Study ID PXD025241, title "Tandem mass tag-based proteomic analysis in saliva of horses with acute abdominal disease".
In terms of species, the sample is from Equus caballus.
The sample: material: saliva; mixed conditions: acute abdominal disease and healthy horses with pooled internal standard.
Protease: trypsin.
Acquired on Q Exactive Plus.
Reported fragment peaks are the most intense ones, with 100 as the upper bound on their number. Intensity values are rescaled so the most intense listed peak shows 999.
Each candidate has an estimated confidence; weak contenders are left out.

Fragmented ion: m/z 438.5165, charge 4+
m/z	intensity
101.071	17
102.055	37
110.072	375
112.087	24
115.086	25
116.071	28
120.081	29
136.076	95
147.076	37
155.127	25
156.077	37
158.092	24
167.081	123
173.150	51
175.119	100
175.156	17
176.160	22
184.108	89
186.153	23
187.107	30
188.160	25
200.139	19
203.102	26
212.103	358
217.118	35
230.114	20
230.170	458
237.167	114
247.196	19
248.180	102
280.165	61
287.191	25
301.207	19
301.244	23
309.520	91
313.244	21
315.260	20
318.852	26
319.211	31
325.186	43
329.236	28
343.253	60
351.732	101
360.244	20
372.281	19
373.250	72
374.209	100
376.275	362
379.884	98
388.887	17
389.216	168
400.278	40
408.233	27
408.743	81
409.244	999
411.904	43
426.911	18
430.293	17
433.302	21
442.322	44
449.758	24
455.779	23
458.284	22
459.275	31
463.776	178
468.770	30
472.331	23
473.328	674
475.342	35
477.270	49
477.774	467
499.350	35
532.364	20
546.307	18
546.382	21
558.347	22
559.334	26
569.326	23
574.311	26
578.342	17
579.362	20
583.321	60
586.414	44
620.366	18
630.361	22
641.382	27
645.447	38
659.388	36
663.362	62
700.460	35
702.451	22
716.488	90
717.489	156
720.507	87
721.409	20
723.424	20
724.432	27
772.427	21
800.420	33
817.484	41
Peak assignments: y1+ 376.275; y2+ 473.328; y2++ 237.167; y3+ 586.414; y4+ 700.460; b2+ 702.451; b2++ 351.732; b3+ 817.484; b3++ 409.244; b4++ 477.774; b4+++ 318.852; b6++ 583.321; b6+++ 389.216; b7+++ 426.911; y6-NH3++ 459.275; b4-H2O++ 468.770; b6-H2O++ 574.311; internal PN-CO 184.108; internal PN 212.103; internal PNL 325.186; imm. H 110.072; cleaved tag 230.170
Peptide candidates:
- (+229.16)-K(+229.16)DDHPNLPK(+229.16) (99%)
Precursor error: +1.3 ppm; Matched intensity: 59%; Observed mass: 1750.037 Da; Order not shown by the fragments: K1-D2